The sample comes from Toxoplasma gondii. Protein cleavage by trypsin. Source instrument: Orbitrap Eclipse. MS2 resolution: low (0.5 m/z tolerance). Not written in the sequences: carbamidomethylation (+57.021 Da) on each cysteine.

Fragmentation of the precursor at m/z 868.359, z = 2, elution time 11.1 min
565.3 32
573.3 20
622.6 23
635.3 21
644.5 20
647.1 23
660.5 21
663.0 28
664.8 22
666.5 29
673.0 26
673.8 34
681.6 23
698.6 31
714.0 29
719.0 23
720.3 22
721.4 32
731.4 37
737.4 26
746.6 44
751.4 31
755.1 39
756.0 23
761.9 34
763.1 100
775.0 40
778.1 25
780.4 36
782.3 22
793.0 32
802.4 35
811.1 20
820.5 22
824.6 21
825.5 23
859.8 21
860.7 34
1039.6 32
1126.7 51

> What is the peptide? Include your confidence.
CDNGYSGSASATSHHGK
Assignment confidence: 98%

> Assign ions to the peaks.
- y5, 565.3
- y6, 666.5
- y14^2, 673.8
- b14^2, 698.6
- y7, 737.4
- y8, 824.6
- y11, 1039.6
- y12, 1126.7

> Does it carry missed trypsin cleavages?
It has none.

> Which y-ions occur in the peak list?
y5, y6, y7, y8, y11, y12 and y14.